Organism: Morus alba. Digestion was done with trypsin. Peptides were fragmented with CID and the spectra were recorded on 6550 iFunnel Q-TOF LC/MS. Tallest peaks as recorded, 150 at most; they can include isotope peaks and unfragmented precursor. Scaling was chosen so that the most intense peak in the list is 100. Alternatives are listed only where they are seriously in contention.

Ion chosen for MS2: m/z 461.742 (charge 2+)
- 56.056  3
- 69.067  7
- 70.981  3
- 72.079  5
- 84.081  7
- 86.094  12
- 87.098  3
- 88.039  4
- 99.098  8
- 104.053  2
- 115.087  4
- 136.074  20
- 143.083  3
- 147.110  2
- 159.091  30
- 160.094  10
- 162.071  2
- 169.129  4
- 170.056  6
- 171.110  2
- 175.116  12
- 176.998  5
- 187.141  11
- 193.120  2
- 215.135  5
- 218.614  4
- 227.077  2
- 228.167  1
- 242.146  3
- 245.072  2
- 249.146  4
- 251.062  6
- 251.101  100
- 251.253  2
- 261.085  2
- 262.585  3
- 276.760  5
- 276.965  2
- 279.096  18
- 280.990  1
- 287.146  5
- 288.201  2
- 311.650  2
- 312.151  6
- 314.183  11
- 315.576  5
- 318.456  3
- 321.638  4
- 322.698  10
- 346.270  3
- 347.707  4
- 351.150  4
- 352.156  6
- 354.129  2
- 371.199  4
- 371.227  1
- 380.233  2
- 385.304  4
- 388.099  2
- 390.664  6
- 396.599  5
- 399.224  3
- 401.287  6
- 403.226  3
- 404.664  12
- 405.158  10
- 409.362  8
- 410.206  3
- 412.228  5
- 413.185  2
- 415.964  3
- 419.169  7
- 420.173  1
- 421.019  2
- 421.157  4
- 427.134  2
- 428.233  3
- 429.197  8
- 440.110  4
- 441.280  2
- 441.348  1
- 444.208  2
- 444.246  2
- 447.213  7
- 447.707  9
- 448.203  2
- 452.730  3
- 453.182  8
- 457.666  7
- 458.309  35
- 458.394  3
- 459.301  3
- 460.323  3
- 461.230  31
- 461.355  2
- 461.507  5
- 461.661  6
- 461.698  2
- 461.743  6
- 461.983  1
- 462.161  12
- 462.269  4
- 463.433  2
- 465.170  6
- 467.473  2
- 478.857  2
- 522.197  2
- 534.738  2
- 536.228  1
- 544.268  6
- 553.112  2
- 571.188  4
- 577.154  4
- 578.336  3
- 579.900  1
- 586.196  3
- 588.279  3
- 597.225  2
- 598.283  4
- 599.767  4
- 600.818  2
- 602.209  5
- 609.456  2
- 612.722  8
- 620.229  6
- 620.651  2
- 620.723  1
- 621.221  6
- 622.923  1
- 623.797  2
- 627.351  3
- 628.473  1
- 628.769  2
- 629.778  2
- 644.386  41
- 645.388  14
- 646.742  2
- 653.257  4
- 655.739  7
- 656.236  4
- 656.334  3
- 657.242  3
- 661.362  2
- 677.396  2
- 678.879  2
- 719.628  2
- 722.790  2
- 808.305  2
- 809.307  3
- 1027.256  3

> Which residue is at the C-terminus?
Arginine, written R.

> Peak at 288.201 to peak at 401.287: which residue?
The residue matching the gap of 113.086 is leucine or isoleucine (L/I), residue mass 113.084.

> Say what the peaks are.
175.116 y1 +R, 288.201 y2 +L, 401.287 y3 +L, 458.309 y4 +G, 644.386 y5 +W, 322.698 y5 2+, 279.096 b2 +DY, 465.170 b3 +W, 522.197 b4 +G, 441.280 y4-NH3, 627.351 y5-NH3, 314.183 y5-NH3 2+, 261.085 b2-H2O, 88.039 a1, 251.101 a2, 452.730 prec-H2O 2+, 461.743 prec 2+, 86.094 imm L/I, 136.074 imm Y, 159.091 imm W, 645.388 y5 isotope

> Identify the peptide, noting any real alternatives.
1) DYWGLLR	highly likely